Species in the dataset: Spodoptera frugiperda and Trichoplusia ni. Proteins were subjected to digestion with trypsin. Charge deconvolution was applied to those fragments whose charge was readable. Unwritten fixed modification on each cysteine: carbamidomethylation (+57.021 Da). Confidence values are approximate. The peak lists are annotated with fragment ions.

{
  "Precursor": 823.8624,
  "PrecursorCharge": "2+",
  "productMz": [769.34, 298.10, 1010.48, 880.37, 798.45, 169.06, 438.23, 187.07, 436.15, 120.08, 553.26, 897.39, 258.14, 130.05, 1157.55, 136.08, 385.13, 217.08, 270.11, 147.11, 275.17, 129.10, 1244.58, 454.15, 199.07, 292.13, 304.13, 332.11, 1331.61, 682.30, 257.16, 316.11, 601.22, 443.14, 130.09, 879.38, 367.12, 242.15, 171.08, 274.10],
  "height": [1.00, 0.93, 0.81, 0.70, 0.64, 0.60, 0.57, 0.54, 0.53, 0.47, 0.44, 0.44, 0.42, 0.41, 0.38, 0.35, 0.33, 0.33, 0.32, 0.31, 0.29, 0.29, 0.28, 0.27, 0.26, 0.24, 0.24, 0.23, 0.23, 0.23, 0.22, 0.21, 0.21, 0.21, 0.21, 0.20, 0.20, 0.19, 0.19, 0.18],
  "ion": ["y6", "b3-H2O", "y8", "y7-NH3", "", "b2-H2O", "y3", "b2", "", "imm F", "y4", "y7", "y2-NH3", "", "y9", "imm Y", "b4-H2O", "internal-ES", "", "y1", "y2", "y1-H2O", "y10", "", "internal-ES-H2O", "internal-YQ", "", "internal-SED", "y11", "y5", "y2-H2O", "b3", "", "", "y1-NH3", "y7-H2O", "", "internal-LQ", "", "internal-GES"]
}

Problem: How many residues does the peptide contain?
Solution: Residues: 14.

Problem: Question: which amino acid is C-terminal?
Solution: K, lysine.

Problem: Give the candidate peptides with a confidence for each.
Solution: EGESSFLQSEDYQK (prob. 0.99)

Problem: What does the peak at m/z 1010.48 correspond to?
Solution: You are looking at y8 at m/z 1010.48, which corresponds to the last 8 residues (LQSEDYQK), charge 1+.

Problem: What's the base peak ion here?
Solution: m/z 769.34 is y6: the last 6 residues (SEDYQK), charge 1+.

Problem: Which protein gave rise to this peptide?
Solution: DnaJ homolog subfamily C member 21 (LOC118276065, A0A9R0DED8, Spodoptera frugiperda), residues 256 to 269; the same sequence is also encoded elsewhere (other genes: 1).